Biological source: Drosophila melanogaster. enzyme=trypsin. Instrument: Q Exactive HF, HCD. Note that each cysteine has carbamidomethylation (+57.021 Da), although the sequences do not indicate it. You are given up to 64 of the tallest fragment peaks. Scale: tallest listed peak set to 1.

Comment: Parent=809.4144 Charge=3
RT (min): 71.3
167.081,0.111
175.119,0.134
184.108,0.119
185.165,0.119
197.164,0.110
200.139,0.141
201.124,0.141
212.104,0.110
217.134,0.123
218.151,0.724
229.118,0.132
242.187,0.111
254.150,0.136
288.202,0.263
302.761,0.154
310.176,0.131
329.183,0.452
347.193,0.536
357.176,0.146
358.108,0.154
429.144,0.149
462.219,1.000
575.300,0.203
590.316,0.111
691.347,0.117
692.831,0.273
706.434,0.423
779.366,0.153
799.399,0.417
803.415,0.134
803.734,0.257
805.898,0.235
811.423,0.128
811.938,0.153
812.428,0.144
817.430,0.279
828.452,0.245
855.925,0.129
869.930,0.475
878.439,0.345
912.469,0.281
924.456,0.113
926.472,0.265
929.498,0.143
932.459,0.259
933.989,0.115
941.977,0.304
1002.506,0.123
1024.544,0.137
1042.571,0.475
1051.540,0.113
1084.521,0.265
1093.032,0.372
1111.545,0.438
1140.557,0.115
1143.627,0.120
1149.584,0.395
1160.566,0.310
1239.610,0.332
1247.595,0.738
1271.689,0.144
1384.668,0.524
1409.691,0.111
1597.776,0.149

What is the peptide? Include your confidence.
1. KLESELQTLHSDLDELLN(+0.98)EAK, 0.99

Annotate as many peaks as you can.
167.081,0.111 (n/a)
175.119,0.134 (n/a)
184.108,0.119 (n/a)
185.165,0.119 (n/a)
197.164,0.110 (n/a)
200.139,0.141 (y2-H2O)
201.124,0.141 (y2-NH3)
212.104,0.110 (n/a)
217.134,0.123 (n/a)
218.151,0.724 (y2)
229.118,0.132 (int DL)
242.187,0.111 (b2)
254.150,0.136 (n/a)
288.202,0.263 (n/a)
302.761,0.154 (n/a)
310.176,0.131 (n/a)
329.183,0.452 (y3-H2O)
347.193,0.536 (y3)
357.176,0.146 (n/a)
358.108,0.154 (n/a)
429.144,0.149 (n/a)
462.219,1.000 (y4)
575.300,0.203 (y5)
590.316,0.111 (b10²⁺)
691.347,0.117 (b12²⁺)
692.831,0.273 (y12²⁺)
706.434,0.423 (n/a)
779.366,0.153 (n/a)
799.399,0.417 (n/a)
803.415,0.134 (precursor-H2O³⁺)
803.734,0.257 (precursor-NH3³⁺)
805.898,0.235 (n/a)
811.423,0.128 (b7-NH3)
811.938,0.153 (n/a)
812.428,0.144 (n/a)
817.430,0.279 (y7)
828.452,0.245 (b7)
855.925,0.129 (n/a)
869.930,0.475 (b15²⁺)
878.439,0.345 (n/a)
912.469,0.281 (b8-NH3)
924.456,0.113 (n/a)
926.472,0.265 (b16²⁺)
929.498,0.143 (b8)
932.459,0.259 (y8)
933.989,0.115 (n/a)
941.977,0.304 (n/a)
1002.506,0.123 (n/a)
1024.544,0.137 (n/a)
1042.571,0.475 (b9)
1051.540,0.113 (n/a)
1084.521,0.265 (y19-NH3²⁺)
1093.032,0.372 (y19²⁺)
1111.545,0.438 (n/a)
1140.557,0.115 (b20²⁺)
1143.627,0.120 (n/a)
1149.584,0.395 (y20²⁺)
1160.566,0.310 (y10)
1239.610,0.332 (n/a)
1247.595,0.738 (y11)
1271.689,0.144 (n/a)
1384.668,0.524 (y12)
1409.691,0.111 (n/a)
1597.776,0.149 (n/a)